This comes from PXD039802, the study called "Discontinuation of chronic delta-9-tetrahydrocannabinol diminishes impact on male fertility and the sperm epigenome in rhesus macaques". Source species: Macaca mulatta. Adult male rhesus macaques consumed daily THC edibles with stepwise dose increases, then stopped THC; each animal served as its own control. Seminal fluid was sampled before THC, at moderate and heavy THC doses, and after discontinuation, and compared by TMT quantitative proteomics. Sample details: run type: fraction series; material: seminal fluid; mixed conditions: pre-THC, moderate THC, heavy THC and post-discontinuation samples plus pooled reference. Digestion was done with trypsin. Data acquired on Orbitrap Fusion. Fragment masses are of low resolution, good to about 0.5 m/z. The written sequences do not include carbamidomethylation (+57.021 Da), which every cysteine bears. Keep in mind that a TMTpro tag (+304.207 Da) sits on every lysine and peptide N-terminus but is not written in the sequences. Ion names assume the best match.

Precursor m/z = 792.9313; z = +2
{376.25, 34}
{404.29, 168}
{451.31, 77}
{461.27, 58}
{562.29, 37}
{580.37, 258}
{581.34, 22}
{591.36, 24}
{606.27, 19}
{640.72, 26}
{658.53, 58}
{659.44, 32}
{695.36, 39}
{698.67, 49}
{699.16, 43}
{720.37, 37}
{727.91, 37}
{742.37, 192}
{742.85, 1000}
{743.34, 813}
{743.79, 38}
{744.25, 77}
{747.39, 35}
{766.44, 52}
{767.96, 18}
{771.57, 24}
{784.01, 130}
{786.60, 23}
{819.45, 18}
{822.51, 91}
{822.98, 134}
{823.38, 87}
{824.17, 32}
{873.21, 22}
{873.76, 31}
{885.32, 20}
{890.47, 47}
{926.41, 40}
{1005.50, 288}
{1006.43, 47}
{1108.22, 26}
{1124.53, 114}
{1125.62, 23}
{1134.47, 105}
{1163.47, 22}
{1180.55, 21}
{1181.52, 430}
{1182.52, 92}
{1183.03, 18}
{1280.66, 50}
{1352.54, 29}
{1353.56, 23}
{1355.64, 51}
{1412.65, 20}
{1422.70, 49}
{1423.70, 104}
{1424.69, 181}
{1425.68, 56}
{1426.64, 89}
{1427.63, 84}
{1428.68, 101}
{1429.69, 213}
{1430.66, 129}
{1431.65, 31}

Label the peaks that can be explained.
y1 +K 451.31
y2 +E 580.37
y3 +D 695.36
y4 +A 766.44
y5 +C 926.41
y7 +PT 1124.53
y8 +G 1181.52
y8^2 591.36
b1 +V 404.29
b2 +G 461.27
b5 +PTC 819.45
b6 +A 890.47
b7 +D 1005.50
b8 +E 1134.47
y2-H2O 562.29
y8-H2O 1163.47
a1 376.25
precursor-H2O^2 784.01
y2+i 581.34
b7+i 1006.43
y7+i 1125.62
y8+i 1182.52

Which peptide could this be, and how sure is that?
VGPTCADEK [99%]

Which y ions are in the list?
y1, y2, y3, y4, y5, y7 and y8.

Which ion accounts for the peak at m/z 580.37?
m/z 580.37 is identified as y2, representing the last 2 residues (EK), charge 1+.